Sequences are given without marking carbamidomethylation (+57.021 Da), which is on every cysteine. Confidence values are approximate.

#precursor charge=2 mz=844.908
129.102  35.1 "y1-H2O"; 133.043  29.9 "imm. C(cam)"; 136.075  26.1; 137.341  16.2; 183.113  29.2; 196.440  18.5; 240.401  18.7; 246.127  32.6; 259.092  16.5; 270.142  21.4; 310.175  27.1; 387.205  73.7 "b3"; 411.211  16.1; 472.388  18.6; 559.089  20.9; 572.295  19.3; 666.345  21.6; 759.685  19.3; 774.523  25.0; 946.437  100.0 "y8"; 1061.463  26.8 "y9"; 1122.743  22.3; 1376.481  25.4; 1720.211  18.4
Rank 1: LLCLQDPSNSNNWK [about even]

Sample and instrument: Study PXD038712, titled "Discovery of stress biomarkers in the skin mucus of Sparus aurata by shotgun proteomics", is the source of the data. Biological source: Sparus aurata. Recorded for this sample: material: skin mucus; treatment: hypoxia. Enzyme used for proteolysis: trypsin. Instrument for these spectra: Q Exactive.